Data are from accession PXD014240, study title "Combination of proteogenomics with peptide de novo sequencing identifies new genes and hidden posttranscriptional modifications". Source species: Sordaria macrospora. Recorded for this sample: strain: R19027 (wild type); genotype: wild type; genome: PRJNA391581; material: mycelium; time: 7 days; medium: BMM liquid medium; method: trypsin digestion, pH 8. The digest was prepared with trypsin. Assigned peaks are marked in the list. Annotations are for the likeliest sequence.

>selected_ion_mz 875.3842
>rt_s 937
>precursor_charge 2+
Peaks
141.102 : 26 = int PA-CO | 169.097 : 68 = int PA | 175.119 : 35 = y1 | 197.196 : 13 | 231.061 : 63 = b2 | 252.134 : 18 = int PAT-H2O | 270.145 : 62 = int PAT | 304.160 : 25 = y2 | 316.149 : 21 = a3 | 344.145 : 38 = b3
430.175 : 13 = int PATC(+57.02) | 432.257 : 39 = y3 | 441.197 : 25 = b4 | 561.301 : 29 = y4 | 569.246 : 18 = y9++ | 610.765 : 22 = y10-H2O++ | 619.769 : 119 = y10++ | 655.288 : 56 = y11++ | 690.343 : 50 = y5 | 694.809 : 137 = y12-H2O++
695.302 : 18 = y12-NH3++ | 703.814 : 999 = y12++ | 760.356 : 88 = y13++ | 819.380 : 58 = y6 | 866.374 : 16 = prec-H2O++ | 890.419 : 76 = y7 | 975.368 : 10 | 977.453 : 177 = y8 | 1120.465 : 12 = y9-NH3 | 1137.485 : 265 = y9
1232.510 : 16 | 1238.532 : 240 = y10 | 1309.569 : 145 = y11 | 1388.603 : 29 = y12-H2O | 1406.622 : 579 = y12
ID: DDIPATC(+57.02)SAEEEKER
Confidence: high
PTMs: carbamidomethylation on C7 | Error: +0.9 ppm | Matched intensity: 99% | Organism: Sordaria macrospora | Neutral mass: 1748.754 Da | Order not fixed by the main ion series: none